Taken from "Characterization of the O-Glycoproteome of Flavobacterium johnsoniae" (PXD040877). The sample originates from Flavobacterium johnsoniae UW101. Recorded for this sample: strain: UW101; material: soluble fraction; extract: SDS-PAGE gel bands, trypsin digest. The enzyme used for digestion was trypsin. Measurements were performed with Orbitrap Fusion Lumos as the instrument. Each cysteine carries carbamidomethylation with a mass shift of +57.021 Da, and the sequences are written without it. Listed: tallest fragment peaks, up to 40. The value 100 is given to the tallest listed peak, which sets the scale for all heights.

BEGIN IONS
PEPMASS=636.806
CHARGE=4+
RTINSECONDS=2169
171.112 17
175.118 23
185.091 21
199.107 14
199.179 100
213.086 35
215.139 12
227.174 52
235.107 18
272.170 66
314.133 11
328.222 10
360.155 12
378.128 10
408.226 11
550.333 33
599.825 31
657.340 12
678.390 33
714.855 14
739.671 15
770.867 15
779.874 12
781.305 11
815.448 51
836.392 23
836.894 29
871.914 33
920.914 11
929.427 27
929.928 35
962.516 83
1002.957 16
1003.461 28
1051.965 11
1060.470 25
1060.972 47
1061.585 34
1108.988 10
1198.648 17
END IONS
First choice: IITPDFDANEN[Deamidated]DHVFHQYVLR [85%]; or IITPDFDAN[Deamidated]ENDHVFHQYVLR [10%]
Too few site-determining ions to place the modification firmly.
Chemical formula: C115H166N30O36; Calculated monoisotopic mass: 2543.2081 Da; Matched intensity: 90%; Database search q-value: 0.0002; Precursor neutral mass: 2543.195 Da; Residues the ladder does not order: N9-E10, Y18-L20
Explained peaks, assuming the first:
175.12  y1
550.33  y4
678.39  y5
815.45  y6
408.23  y6^2
962.52  y7
1061.59  y8
1198.65  y9
599.83  y9^2
657.34  y10^2
714.86  y11^2
836.39  y13^2
871.91  y14^2
929.43  y15^2
1002.96  y16^2
1060.47  y17^2
1108.99  y18^2
739.67  y18^3
227.17  b2
328.22  b3
770.87  y12-NH3^2
920.91  y15-NH3^2
1051.97  y17-NH3^2
199.18  a2
171.11  int TP-CO
185.09  int PD-CO
199.11  int TP
213.09  int PD
215.14  int IT
314.13  int TPD
360.16  int PDF
378.13  int DFD
836.89  y13^2 iso1
929.93  y15^2 iso1
1003.46  y16^2 iso1
1060.97  y17^2 iso1